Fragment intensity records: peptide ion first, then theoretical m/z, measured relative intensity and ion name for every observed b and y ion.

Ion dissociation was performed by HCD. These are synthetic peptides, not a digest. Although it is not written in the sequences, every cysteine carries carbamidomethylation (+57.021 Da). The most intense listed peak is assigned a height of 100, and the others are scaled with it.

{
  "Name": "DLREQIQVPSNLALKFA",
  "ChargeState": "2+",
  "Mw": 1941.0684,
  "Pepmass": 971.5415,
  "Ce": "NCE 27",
  "peakList": {"365.218": [30, "y3"],"478.302": [10, "y4"],"697.375": [40, "b12++"],"732.894": [30, "b13++"],"755.405": [10, "b6"],"789.436": [20, "b14++"],"883.463": [20, "b7"],"914.028": [40, "y16++"],"927.018": [100, "b16++"],"960.551": [40, "y9"],"982.532": [100, "b8"]}
}

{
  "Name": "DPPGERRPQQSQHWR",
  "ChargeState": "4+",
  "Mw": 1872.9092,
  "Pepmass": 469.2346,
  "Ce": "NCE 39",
  "peakList": {"175.119": [20, "y1"],"213.087": [2, "b2"],"249.632": [5, "y3++"],"361.198": [17, "y2"],"460.245": [9, "y10+++"],"498.257": [12, "y3"],"517.262": [1, "b9++"],"522.266": [5, "y12+++"],"533.763": [1, "y8++"],"554.617": [100, "y13+++"],"581.292": [2, "b10++"],"586.968": [2, "y14+++"],"611.813": [2, "y9++"],"626.316": [4, "y4"],"713.348": [6, "y5"],"757.366": [2, "b13++"],"841.406": [2, "y6"],"1066.518": [3, "y8"]}
}

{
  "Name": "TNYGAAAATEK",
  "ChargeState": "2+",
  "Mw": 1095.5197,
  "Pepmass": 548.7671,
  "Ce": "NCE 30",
  "peakList": {"147.113": [4, "y1"],"216.098": [100, "b2"],"276.155": [5, "y2"],"377.203": [13, "y3"],"379.161": [9, "b3"],"436.183": [2, "b4"],"441.222": [7, "y9++"],"448.240": [12, "y4"],"507.220": [1, "b5"],"519.277": [18, "y5"],"590.314": [36, "y6"],"661.352": [25, "y7"],"718.373": [70, "y8"],"881.436": [57, "y9"],"995.479": [2, "y10"]}
}

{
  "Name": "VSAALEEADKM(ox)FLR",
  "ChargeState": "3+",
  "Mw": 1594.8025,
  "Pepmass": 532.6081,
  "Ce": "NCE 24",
  "peakList": {"187.108": [19, "b2"],"258.145": [2, "b3"],"329.182": [2, "b4"],"513.258": [3, "y8++"],"577.779": [8, "y9++"],"634.321": [19, "y10++"],"669.840": [30, "y11++"],"705.358": [94, "y12++"],"710.402": [2, "y5"],"748.874": [100, "y13++"],"896.466": [1, "y7"],"1025.508": [1, "y8"],"1154.551": [1, "y9"]}
}

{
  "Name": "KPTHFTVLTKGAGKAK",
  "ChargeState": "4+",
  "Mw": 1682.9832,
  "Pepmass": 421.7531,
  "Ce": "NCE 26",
  "peakList": {"147.113": [9, "y1"],"218.150": [3, "y2"],"226.155": [2, "b2"],"232.634": [4, "b4++"],"237.655": [1, "y5++"],"266.166": [10, "y6++"],"306.169": [5, "b5++"],"330.214": [3, "y7++"],"356.692": [8, "b6++"],"380.737": [7, "y8++"],"406.227": [7, "b7++"],"407.584": [7, "y12+++"],"437.279": [18, "y9++"],"453.270": [10, "y13+++"],"462.769": [4, "b8++"],"464.262": [17, "b4"],"474.303": [4, "y5"],"486.814": [22, "y10++"],"486.952": [6, "y14+++"],"513.293": [37, "b9++"],"519.303": [100, "y15+++"],"531.325": [31, "y6"],"537.338": [26, "y11++"],"577.340": [1, "b10++"],"610.872": [11, "y12++"],"659.420": [3, "y7"],"679.401": [5, "y13++"],"712.378": [1, "b6"],"729.925": [2, "y14++"],"760.468": [5, "y8"],"811.446": [2, "b7"],"873.552": [1, "y9"],"924.530": [1, "b8"]}
}

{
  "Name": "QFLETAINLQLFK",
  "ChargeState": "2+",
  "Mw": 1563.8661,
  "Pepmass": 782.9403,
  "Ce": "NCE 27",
  "peakList": {"147.113": [15, "y1"],"276.134": [60, "b2"],"294.181": [27, "y2"],"389.218": [40, "b3"],"407.265": [23, "y3"],"518.261": [10, "b4"],"535.324": [21, "y4"],"619.309": [4, "b5"],"648.408": [15, "y5"],"690.346": [8, "b6"],"762.451": [65, "y6"],"803.430": [2, "b7"],"875.535": [60, "y7"],"946.572": [65, "y8"],"1047.620": [100, "y9"],"1176.662": [73, "y10"],"1289.746": [69, "y11"],"1436.815": [4, "y12"]}
}

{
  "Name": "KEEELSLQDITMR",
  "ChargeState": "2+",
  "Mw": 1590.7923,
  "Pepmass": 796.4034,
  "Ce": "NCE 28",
  "peakList": {"175.119": [25, "y1"],"258.145": [19, "b2"],"306.159": [7, "y2"],"387.187": [18, "b3"],"407.207": [20, "y3"],"516.230": [19, "b4"],"520.291": [50, "y4"],"629.314": [40, "b5"],"635.318": [23, "y5"],"716.346": [12, "b6"],"732.356": [7, "y12++"],"763.377": [47, "y6"],"829.430": [14, "b7"],"876.461": [36, "y7"],"957.489": [7, "b8"],"963.493": [100, "y8"],"1072.516": [24, "b9"],"1076.577": [46, "y9"],"1185.600": [5, "b10"],"1205.620": [30, "y10"],"1334.662": [36, "y11"],"1463.705": [14, "y12"]}
}

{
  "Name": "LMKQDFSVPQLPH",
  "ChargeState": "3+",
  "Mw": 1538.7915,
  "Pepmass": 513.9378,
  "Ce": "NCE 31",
  "peakList": {"156.077": [78, "y1"],"245.132": [4, "b2"],"253.130": [96, "y2"],"296.166": [100, "y5++"],"345.700": [1, "y6++"],"366.214": [21, "y3"],"373.227": [2, "b3"],"382.194": [3, "b6++"],"425.710": [3, "b7++"],"475.244": [1, "b8++"],"494.272": [7, "y4"],"501.285": [2, "b4"],"591.325": [92, "y5"],"616.312": [8, "b5"],"648.341": [4, "y11++"],"690.393": [4, "y6"],"713.861": [1, "y12++"],"763.381": [5, "b6"],"777.425": [3, "y7"],"850.413": [19, "b7"],"949.481": [4, "b8"]}
}

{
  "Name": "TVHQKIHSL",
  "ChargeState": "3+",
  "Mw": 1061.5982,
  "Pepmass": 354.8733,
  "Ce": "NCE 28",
  "peakList": {"110.071": [57, "imm(H)"],"132.102": [20, "y1"],"201.123": [11, "b2"],"219.134": [22, "y2"],"338.182": [21, "b3"],"354.214": [9, "b6++"],"356.193": [21, "y3"],"422.743": [34, "b7++"],"431.748": [100, "y7++"],"466.259": [11, "b8++"],"469.277": [6, "y4"],"481.283": [25, "y8++"],"594.336": [5, "b5"],"597.372": [12, "y5"],"707.420": [10, "b6"],"725.430": [22, "y6"]}
}

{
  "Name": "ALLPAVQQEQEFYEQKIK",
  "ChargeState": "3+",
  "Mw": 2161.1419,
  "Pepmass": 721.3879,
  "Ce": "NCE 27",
  "peakList": {"147.113": [2, "y1"],"185.128": [32, "b2"],"260.197": [2, "y2"],"298.213": [9, "b3"],"388.292": [1, "y3"],"478.266": [2, "y7++"],"516.350": [2, "y4"],"645.393": [3, "y5"],"735.367": [1, "y11++"],"799.396": [4, "y12++"],"808.456": [3, "y6"],"848.931": [6, "y13++"],"884.449": [7, "y14++"],"932.976": [100, "y15++"],"955.525": [3, "y7"],"989.518": [10, "y16++"],"1084.567": [2, "y8"],"1341.668": [1, "y10"],"1469.727": [1, "y11"]}
}